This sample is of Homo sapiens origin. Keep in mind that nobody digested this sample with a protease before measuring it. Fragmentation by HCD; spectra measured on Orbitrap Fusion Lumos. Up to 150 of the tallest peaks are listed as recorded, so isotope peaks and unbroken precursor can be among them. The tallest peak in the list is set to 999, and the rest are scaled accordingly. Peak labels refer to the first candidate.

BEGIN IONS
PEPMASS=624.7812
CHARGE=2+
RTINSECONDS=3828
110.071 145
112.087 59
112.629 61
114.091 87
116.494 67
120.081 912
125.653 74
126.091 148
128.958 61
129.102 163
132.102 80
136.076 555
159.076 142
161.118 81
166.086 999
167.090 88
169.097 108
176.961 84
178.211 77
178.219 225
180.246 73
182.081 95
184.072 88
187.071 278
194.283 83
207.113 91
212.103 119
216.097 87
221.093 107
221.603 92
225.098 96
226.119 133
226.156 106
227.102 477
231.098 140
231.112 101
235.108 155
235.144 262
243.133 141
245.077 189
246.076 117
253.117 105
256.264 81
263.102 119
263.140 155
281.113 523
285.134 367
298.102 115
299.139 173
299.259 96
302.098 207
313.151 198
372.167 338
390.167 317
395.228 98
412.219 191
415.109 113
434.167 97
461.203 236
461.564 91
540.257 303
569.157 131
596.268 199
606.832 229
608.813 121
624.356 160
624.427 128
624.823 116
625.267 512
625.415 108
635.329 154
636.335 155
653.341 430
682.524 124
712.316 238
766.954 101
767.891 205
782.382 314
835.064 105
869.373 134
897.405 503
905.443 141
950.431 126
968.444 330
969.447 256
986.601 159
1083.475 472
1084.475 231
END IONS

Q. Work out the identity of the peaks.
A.
110.071	imm H
120.081	imm F
166.086	y1
167.090	y1 isotope
263.102	y2-H2O
281.113	y2
285.134	b2
302.098	internal DAD
372.167	b3
540.257	b5
635.329	b6-H2O
653.341	b6
782.382	b7
897.405	b8
950.431	b9-H2O
968.444	b9
969.447	b9 isotope
1083.475	b10
1084.475	b10 isotope

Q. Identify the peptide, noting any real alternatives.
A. FHSPALEDADF
Estimated confidence: 99%

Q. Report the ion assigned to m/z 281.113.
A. Peak at m/z 281.113, assigned y2: the last 2 residues (DF), charge 1+.

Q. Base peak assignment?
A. The peak at m/z 166.086 is assigned to y1, which represents the last residue (F), charge 1+.